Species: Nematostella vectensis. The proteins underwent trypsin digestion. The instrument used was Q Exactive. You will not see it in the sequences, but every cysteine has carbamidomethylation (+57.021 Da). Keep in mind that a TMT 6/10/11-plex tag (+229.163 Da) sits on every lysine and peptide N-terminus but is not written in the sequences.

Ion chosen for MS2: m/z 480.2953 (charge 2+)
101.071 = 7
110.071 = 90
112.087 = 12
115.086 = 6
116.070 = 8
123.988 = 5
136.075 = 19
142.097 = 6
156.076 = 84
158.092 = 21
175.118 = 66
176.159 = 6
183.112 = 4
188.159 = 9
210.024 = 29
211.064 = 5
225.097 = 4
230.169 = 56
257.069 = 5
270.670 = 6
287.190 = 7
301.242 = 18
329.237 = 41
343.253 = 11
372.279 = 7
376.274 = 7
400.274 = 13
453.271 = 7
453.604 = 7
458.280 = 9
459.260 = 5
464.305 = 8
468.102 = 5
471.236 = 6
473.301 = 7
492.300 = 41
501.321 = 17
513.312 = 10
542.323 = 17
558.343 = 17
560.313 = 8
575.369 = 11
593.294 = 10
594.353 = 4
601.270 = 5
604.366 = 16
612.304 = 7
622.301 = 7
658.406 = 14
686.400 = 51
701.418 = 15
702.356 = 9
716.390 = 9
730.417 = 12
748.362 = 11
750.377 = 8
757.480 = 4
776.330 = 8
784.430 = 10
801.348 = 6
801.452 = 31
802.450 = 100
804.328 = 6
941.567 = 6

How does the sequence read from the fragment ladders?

Charge 2+ and m/z 480.2953 put the neutral mass of the precursor at 958.576 Da.

Here is the y series, read from the C-terminus and starting from water plus a proton (19.018):
y1 175.118: +156.100 = R
y? 459.260: +284.142 = a gap (could be F + H, or Q + R, in either order)
y? 560.313: +101.053 = T
The last y ion falls 399.27 short of MH+, which corresponds to a gap (could be A + V, or G + L/I, after taking off the terminal +229.16, in either order)

Take a proton (1.007) as the start and read the b series from the N-terminus:
b1 287.190: +286.183 = G with the terminal +229.16
b2 400.274: +113.084 = L/I
b3 501.321: +101.047 = T
b4 558.343: +57.022 = G
b5 686.400: +128.057 = Q
Between the last b ion and the whole peptide (MH+ - H2O): 255.17 = a gap (could be R + V, in either order)

Given the precursor mass, the b ion at 686.400 and the y ion at 175.118 break bonds that are 99.07 apart: V

The peptide GLTGQVR is the match, with a theoretical mass of 958.576 Da. The masses do not tell L from I, so that choice is not read from the ladders.

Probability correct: 0.98
Labelled peaks: 175.118 -> y1 +R, 459.260 -> y4 +GQV, 560.313 -> y5 +T, 287.190 -> b1 +G, 400.274 -> b2 +L, 501.321 -> b3 +T, 558.343 -> b4 +G, 686.400 -> b5 +Q, 158.092 -> y1-17, 372.279 -> a2, 658.406 -> a5, 101.071 -> imm Q, 112.087 -> imm R-17, 230.169 -> cleaved tag